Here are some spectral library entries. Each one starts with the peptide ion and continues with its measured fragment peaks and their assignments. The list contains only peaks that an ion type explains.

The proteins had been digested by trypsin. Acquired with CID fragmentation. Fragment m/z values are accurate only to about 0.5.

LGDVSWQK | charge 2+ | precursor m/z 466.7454
#1 mz:147.20 ab:67 [y1]
#2 mz:171.04 ab:115 [b2]
#3 mz:275.16 ab:56 [y2]
#4 mz:286.24 ab:216 [b3]
#5 mz:357.12 ab:248 [a4]
#6 mz:385.14 ab:293 [b4]
#7 mz:444.23 ab:133 [a5 or y3-NH3]
#8 mz:457.42 ab:999 [precursor-H2O²⁺]
#9 mz:461.31 ab:101 [y3]
#10 mz:472.13 ab:31 [b5]
#11 mz:548.35 ab:777 [y4]
#12 mz:549.36 ab:54 [y4 iso1]
#13 mz:647.29 ab:284 [y5]
#14 mz:648.48 ab:36 [y5 iso1]
#15 mz:658.27 ab:109 [b6]
#16 mz:762.31 ab:690 [y6]
#17 mz:763.44 ab:72 [y6 iso1]
#18 mz:768.27 ab:48 [b7-H2O]
#19 mz:769.17 ab:29 [b7-H2O iso1]
#20 mz:786.32 ab:133 [b7]
#21 mz:787.28 ab:60 [b7 iso1]
#22 mz:819.29 ab:332 [y7]
#23 mz:820.40 ab:61 [y7 iso1]
Est. probability: 0.99

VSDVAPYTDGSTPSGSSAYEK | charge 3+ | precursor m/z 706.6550
#1 mz:373.21 ab:113 [a4]
#2 mz:401.26 ab:65 [b4]
#3 mz:454.27 ab:74 [b5-H2O]
#4 mz:463.40 ab:465 [y9²⁺]
#5 mz:472.28 ab:382 [b5]
#6 mz:473.34 ab:34 [b5 iso1]
#7 mz:513.93 ab:77 [y10²⁺]
#8 mz:643.54 ab:72 [y13²⁺]
#9 mz:815.18 ab:377 [y16-H2O²⁺]
#10 mz:824.20 ab:999 [y16²⁺]
#11 mz:859.71 ab:348 [y17²⁺]
#12 mz:925.45 ab:358 [y9]
#13 mz:926.54 ab:208 [y9 iso1]
#14 mz:1074.53 ab:53 [b11-H2O]
#15 mz:1075.59 ab:30 [b11-H2O iso1]
#16 mz:1092.64 ab:56 [b11]
#17 mz:1093.60 ab:41 [b11 iso1]
#18 mz:1193.58 ab:133 [b12]
#19 mz:1194.62 ab:95 [b12 iso1]
Est. probability: 0.99